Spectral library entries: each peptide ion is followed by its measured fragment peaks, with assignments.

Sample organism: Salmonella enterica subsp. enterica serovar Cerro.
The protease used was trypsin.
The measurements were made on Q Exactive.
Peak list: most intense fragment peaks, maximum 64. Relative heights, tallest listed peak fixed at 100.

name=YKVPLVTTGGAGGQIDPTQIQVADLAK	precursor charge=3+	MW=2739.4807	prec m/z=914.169
mz | Intensity | Annotation
197.1278 | 10 | internal-VP
211.1442 | 24 | internal-PL
218.1488 | 13 | y(2)+
242.1488 | 14 | internal-QI
243.1075 | 9 | internal-GGQ
256.1655 | 17 | 
292.1650 | 38 | b(2)+
309.1570 | 6 | internal-PTQ-H2O
310.2130 | 17 | internal-VPL
327.1669 | 20 | internal-PTQ
331.2319 | 11 | y(3)+
373.2219 | 11 | b(3)-H2O+
391.2343 | 38 | b(3)+
428.2286 | 5 | 
440.2465 | 9 | internal-PTQI
446.2609 | 17 | y(4)+
499.2634 | 13 | 
517.2999 | 27 | y(5)+
519.2512 | 8 | 
527.2799 | 5 | 
555.2709 | 5 | 
565.3668 | 13 | 
568.3067 | 9 | internal-PTQIQ
592.3383 | 30 | y(11)++
601.3605 | 12 | b(5)+
611.3251 | 22 | 
616.3668 | 23 | y(6)+
630.2941 | 6 | 
667.3726 | 11 | internal-PTQIQV
700.4385 | 22 | b(6)+
727.4033 | 17 | y(7)-NH3+
744.4282 | 38 | y(7)+
745.4197 | 13 | 
783.4008 | 12 | 
801.4827 | 5 | b(7)+
828.4560 | 7 | 
853.4358 | 13 | 
857.5137 | 34 | y(8)+
858.5043 | 13 | 
896.4788 | 11 | 
939.4855 | 14 | 
961.4833 | 12 | 
961.9882 | 16 | y(20)-NH3++
985.5662 | 22 | y(9)+
1019.4984 | 10 | 
1041.5571 | 10 | 
1070.0109 | 9 | 
1086.6101 | 15 | y(10)+
1087.6125 | 24 | b(11)+
1134.5565 | 9 | 
1145.5730 | 9 | 
1153.5530 | 20 | 
1154.0719 | 24 | 
1165.6213 | 11 | 
1167.6001 | 24 | 
1183.6702 | 100 | y(11)+
1202.6498 | 9 | 
1298.6953 | 56 | y(12)+
1329.7034 | 17 | b(14)+
1411.7877 | 15 | y(13)+
1412.7648 | 11 | 
1442.7766 | 10 | b(15)+
1557.8245 | 22 | b(16)+
1559.8081 | 8 | 
Match confidence: 99%

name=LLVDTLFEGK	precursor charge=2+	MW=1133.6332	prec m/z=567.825
mz | Intensity | Annotation
84.0449 | 3 | imm E-H2O
84.0812 | 6 | imm K-NH3
86.0969 | 100 | imm L/I
101.0714 | 2 | 
104.0532 | 2 | 
110.0716 | 3 | 
120.0809 | 22 | imm F
129.1023 | 8 | y(1)-H2O+
130.0500 | 2 | 
130.0864 | 2 | y(1)-NH3+
136.0758 | 3 | 
138.0550 | 2 | 
143.1177 | 9 | 
147.0763 | 3 | 
147.1128 | 4 | y(1)+
157.1336 | 2 | 
171.1128 | 4 | 
175.1190 | 6 | 
185.1646 | 9 | internal-LV-CO
186.1240 | 2 | y(2)-H2O+
187.0707 | 2 | internal-EG
187.1077 | 2 | y(2)-NH3+
187.1445 | 2 | internal-TL-CO
199.1804 | 53 | a(2)+
201.1237 | 2 | 
204.0976 | 2 | 
204.1341 | 10 | y(2)+
213.1590 | 3 | internal-LV
215.1031 | 3 | internal-VD
215.1392 | 3 | internal-TL
217.1337 | 4 | 
221.1281 | 3 | 
227.1752 | 27 | b(2)+
233.1648 | 2 | 
245.1294 | 2 | 
272.1234 | 2 | 
277.1183 | 2 | internal-FE
298.1397 | 2 | 
302.1502 | 2 | 
312.1540 | 3 | internal-DTL-H2O
315.1653 | 6 | y(3)-H2O+
316.1494 | 4 | y(3)-NH3+
330.1658 | 4 | internal-DTL
333.1762 | 7 | y(3)+
401.2215 | 2 | 
409.7299 | 4 | 
411.2245 | 3 | 
429.2358 | 2 | internal-LVDT
458.3108 | 5 | 
462.2716 | 2 | 
477.2340 | 2 | internal-DTLF
480.2449 | 10 | y(4)+
571.3903 | 3 | 
574.3309 | 5 | 
585.3623 | 2 | 
593.3292 | 3 | y(5)+
602.3489 | 2 | 
694.3765 | 8 | y(6)+
721.3976 | 3 | 
791.3907 | 2 | y(7)-H2O+
809.4016 | 9 | y(7)+
818.4514 | 6 | 
862.4966 | 2 | 
908.4709 | 12 | y(8)+
Match confidence: 99%

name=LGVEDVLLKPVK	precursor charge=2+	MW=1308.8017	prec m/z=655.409
mz | Intensity | Annotation
101.0716 | 12 | 
102.0553 | 12 | imm E
110.0717 | 27 | 
120.0810 | 87 | 
129.1024 | 100 | y(1)-H2O+
130.0653 | 19 | 
130.0865 | 23 | y(1)-NH3+
136.0757 | 40 | 
143.1182 | 13 | a(2)+
147.1129 | 48 | y(1)+
157.0973 | 19 | 
158.0922 | 10 | 
159.0916 | 19 | 
169.1336 | 19 | 
171.1127 | 39 | b(2)+
175.1189 | 42 | 
197.1280 | 15 | 
201.1229 | 19 | 
212.1028 | 35 | 
213.1597 | 11 | 
215.1019 | 11 | 
225.1595 | 14 | 
229.1172 | 16 | 
233.1648 | 49 | 
242.1861 | 24 | a(3)+
245.0772 | 11 | 
246.1559 | 12 | 
246.1816 | 11 | y(2)+
251.1512 | 13 | 
261.1596 | 14 | 
270.1813 | 25 | b(3)+
283.1401 | 13 | 
288.2030 | 17 | 
325.2236 | 13 | y(3)-H2O+
328.1865 | 25 | internal-DVL
343.2343 | 99 | y(3)+
344.1445 | 26 | internal-VED
371.2281 | 11 | 
401.1675 | 14 | internal-GVED
441.2679 | 11 | internal-DVLL
457.2313 | 15 | internal-EDVL
467.2237 | 14 | 
471.3282 | 43 | y(4)+
508.2195 | 10 | 
514.2505 | 18 | b(5)+
516.7318 | 11 | 
520.8203 | 14 | y(9)++
525.2429 | 33 | 
560.2788 | 31 | 
584.4120 | 20 | y(5)+
598.8651 | 18 | y(11)++
653.3021 | 13 | 
659.3456 | 14 | 
697.4962 | 39 | y(6)+
698.5109 | 12 | 
726.4036 | 13 | b(7)+
767.3475 | 21 | 
796.5673 | 20 | y(7)+
838.3813 | 29 | 
911.5943 | 29 | y(8)+
952.4312 | 29 | 
1040.6339 | 40 | y(9)+
1049.4841 | 45 | 
1050.4740 | 27 | 
Match confidence: 99%

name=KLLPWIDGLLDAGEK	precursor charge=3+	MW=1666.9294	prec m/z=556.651
mz | Intensity | Annotation
120.0809 | 25 | 
125.0712 | 9 | 
129.1022 | 37 | y(1)-H2O+
130.0651 | 25 | 
130.0860 | 17 | y(1)-NH3+
143.1181 | 17 | internal-GL-CO
147.1126 | 30 | y(1)+
159.0774 | 6 | internal-DA-CO
159.0917 | 29 | imm W
171.1130 | 8 | internal-GL
175.1189 | 9 | 
181.1334 | 8 | 
185.1647 | 5 | 
187.0714 | 15 | internal-DA
187.0868 | 7 | 
197.1645 | 35 | 
198.1271 | 7 | 
199.1806 | 10 | internal-LL-CO
201.1233 | 8 | internal-ID-CO
211.1438 | 11 | internal-LP
213.1587 | 7 | 
224.1750 | 4 | b(2)-H2O+
227.1754 | 12 | internal-LL
229.1180 | 19 | internal-ID
240.1333 | 11 | 
244.0920 | 11 | internal-DAG
256.1437 | 34 | internal-PW-CO
258.1442 | 16 | y(2)-H2O+
276.1551 | 10 | y(2)+
284.1388 | 96 | internal-PW
286.1387 | 25 | internal-IDG
297.1926 | 8 | 
305.7074 | 11 | 
320.2328 | 7 | 
327.2751 | 12 | a(3)+
333.1768 | 40 | y(3)+
337.2591 | 33 | b(3)-H2O+
338.2447 | 9 | b(3)-NH3+
355.2694 | 49 | b(3)+
357.1767 | 7 | internal-LDAG
373.1342 | 10 | internal-DAGE
397.2226 | 23 | internal-LPW
404.2132 | 97 | y(4)+
452.3244 | 12 | b(4)+
480.2949 | 8 | 
512.2491 | 25 | internal-PWID
519.2394 | 85 | y(5)+
523.3384 | 4 | 
525.3159 | 7 | 
569.2710 | 8 | internal-PWIDG
610.4082 | 20 | a(5)+
620.3915 | 11 | b(5)-H2O+
622.4243 | 9 | 
632.3237 | 100 | y(6)+
638.4020 | 82 | b(5)+
745.4066 | 11 | y(7)+
751.4866 | 13 | b(6)+
802.4278 | 43 | y(8)+
899.4526 | 8 | y(9)-H2O+
917.4551 | 72 | y(9)+
923.5290 | 22 | b(8)+
1018.6213 | 4 | 
1030.5399 | 12 | y(10)+
1036.6123 | 5 | b(9)+
Match confidence: 99%

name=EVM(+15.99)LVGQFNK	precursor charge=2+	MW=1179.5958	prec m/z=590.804
mz | Intensity | Annotation
84.0449 | 17 | imm E-H2O
84.0812 | 34 | imm K-NH3
86.0969 | 98 | imm L/I
87.0559 | 7 | imm N
89.0714 | 20 | 
101.0712 | 14 | imm Q
102.0553 | 14 | a(1)+
110.0715 | 65 | 
115.0870 | 22 | 
120.0810 | 35 | imm F
129.1022 | 71 | y(1)-H2O+
130.0863 | 19 | y(1)-NH3+
136.0755 | 100 | 
141.0654 | 7 | 
143.0815 | 15 | 
143.1179 | 15 | 
147.1126 | 18 | y(1)+
155.0816 | 7 | 
157.1335 | 7 | 
158.0919 | 23 | 
159.0773 | 10 | 
159.0916 | 17 | 
171.1126 | 13 | 
175.1190 | 35 | 
183.0760 | 16 | 
183.1125 | 21 | 
186.0869 | 25 | 
197.1283 | 11 | 
200.1025 | 39 | 
201.1229 | 79 | a(2)+
207.1130 | 10 | 
215.1391 | 14 | 
225.0987 | 10 | 
226.1180 | 15 | 
229.1178 | 25 | b(2)+
242.1505 | 11 | 
244.1286 | 11 | y(2)-NH3+
258.1231 | 15 | 
261.1525 | 20 | y(2)+
265.1178 | 62 | 
272.1713 | 12 | 
293.1128 | 47 | 
344.1453 | 18 | 
358.1425 | 84 | b(3)-H2O+
376.1523 | 13 | b(3)+
404.2241 | 27 | 
408.2227 | 16 | y(3)+
422.1532 | 14 | 
517.3097 | 30 | 
593.3024 | 42 | y(5)+
630.3562 | 15 | 
645.3701 | 27 | 
646.3633 | 12 | 
692.3701 | 23 | y(6)+
704.3527 | 12 | 
725.3954 | 11 | 
758.4477 | 16 | 
805.4508 | 12 | y(7)+
819.3796 | 11 | 
820.3975 | 7 | 
881.4590 | 11 | 
882.4613 | 13 | 
887.4969 | 22 | 
888.4873 | 17 | y(8)-CH4SO+
Match confidence: 99%